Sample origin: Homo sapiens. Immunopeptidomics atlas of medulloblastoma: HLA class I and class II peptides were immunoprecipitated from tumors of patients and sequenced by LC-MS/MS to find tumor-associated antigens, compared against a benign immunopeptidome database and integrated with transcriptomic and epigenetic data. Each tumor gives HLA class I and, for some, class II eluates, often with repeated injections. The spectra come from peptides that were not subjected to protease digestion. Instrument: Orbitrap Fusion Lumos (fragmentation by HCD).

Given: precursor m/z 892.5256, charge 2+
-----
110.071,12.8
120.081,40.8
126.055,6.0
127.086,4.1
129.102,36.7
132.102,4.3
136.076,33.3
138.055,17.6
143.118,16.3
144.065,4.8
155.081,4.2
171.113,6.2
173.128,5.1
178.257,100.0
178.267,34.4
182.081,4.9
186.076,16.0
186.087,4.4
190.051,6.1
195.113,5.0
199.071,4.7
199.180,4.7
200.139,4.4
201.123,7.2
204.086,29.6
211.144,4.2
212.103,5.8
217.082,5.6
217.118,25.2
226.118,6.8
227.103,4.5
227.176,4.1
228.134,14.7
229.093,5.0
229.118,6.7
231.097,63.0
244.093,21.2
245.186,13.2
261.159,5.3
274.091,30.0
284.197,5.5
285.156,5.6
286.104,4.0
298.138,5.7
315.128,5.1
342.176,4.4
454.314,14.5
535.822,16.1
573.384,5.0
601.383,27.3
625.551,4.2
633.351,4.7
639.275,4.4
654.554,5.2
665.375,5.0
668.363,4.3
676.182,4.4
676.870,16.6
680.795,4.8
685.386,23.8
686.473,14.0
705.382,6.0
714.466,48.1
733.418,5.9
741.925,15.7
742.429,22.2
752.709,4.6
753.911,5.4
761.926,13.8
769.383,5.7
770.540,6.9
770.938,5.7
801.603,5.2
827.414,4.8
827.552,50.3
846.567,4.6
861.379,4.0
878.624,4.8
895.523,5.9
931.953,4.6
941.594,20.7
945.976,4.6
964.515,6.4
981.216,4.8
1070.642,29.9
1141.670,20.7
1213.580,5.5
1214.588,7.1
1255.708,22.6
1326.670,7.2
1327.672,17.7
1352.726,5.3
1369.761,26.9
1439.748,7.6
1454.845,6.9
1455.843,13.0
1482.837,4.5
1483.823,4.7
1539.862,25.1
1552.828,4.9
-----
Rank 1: LRAIFILNEANNLGLL (confident, 99%)
Mods: none | Molecular formula: C82H138N22O22 | Bonds covered: 12 of 15 | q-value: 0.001 | From protein: Inter-alpha-trypsin inhibitor heavy chain H2 (ITIH2, P19823) | Protein's organism: Homo sapiens | Observed mass: 1783.037 Da | Residues whose order the peaks leave open: L1-I4
Fragment assignments: 120.081 -> F immonium, 132.102 -> y_1, 227.176 -> y_2-H2O, 245.186 -> y_2, 284.197 -> y_3-H2O, 285.156 -> int. NLG, 315.128 -> int. NEA, 342.176 -> int. NNL, 454.314 -> b_4, 535.822 -> b_9²⁺, 573.384 -> a_5, 601.383 -> b_5, 676.870 -> b_12-NH3²⁺, 685.386 -> b_12²⁺, 686.473 -> a_6, 714.466 -> b_6, 733.418 -> b_13-NH3²⁺, 741.925 -> b_13²⁺, 742.429 -> b_13²⁺ M+1, 761.926 -> b_14-NH3²⁺, 827.552 -> b_7, 941.594 -> b_8, 1070.642 -> b_9, 1141.670 -> b_10, 1255.708 -> b_11, 1352.726 -> b_12-NH3, 1369.761 -> b_12, 1454.845 -> a_13, 1482.837 -> b_13, 1539.862 -> b_14
Looks chimeric with: ATNGVIHYIDELLIPD (2+), giving 231.097 -> y_2, 1213.580 -> b_11, 1326.670 -> b_12, 1439.748 -> b_13, 1552.828 -> b_14